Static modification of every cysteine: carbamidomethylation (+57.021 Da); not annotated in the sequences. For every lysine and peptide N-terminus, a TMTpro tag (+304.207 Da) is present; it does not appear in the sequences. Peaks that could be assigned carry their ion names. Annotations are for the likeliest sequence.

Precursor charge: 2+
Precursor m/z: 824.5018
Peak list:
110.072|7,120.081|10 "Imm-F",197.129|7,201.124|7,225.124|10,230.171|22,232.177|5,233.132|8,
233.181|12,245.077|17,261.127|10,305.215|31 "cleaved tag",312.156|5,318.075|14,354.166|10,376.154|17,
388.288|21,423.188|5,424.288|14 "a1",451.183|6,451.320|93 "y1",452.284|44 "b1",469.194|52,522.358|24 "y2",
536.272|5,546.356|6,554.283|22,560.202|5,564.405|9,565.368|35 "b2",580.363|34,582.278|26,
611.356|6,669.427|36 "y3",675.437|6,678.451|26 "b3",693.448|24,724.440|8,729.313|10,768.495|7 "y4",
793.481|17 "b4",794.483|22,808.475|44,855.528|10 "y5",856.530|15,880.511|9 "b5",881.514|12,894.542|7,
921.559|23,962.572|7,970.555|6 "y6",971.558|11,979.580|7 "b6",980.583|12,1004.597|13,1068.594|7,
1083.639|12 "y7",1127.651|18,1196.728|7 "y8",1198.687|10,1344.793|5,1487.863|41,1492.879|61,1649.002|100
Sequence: FLIDSVFAK
ID confidence: 99%
Chemical formula: C67[13C]14H128N12[15N]4O19; Precursor error: -0.1 ppm; Intensity explained: 33%; Backbone bonds with an ion: 8 of 8; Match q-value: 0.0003; From protein: Ubiquitin carboxyl-terminal hydrolase 47 (USP47, A0A9F2WHV4); Location: 1141-1149; Species: Python bivittatus

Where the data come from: The sample is from Python bivittatus. Conditions of this sample: material: heart ventricle tissue; mixed: pooled feeding timepoints (TMT multiplex). Digestion protease: trypsin. Measurements were performed with Q Exactive HF-X as the instrument. Where isotope peaks gave a fragment's charge, it was converted to its singly charged m/z.